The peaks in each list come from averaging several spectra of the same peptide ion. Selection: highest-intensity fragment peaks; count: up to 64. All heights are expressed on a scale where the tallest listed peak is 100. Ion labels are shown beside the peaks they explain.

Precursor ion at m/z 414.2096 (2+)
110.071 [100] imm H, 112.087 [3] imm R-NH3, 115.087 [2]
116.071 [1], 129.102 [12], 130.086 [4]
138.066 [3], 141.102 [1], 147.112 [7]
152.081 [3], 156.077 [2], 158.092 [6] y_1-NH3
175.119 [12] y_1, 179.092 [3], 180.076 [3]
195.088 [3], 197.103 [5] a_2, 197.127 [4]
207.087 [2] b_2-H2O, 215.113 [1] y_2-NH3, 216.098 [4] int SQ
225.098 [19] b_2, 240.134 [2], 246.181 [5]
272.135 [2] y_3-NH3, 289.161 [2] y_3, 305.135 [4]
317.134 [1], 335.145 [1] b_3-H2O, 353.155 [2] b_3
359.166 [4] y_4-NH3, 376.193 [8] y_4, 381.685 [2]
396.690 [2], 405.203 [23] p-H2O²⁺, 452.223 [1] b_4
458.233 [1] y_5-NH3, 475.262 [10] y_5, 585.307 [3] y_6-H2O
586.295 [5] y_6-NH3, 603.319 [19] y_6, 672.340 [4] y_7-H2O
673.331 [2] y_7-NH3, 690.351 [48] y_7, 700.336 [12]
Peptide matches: {"HSQVSGGR": "99%"}
Modifications: none; Molecular formula: C32H54N14O12; Monoisotopic mass: 826.4046 Da; Matched intensity: 79%; Bond coverage: 6 of 7; Stretches of unproven order: none

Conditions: Sample organism: Escherichia coli. Fragmentation = HCD.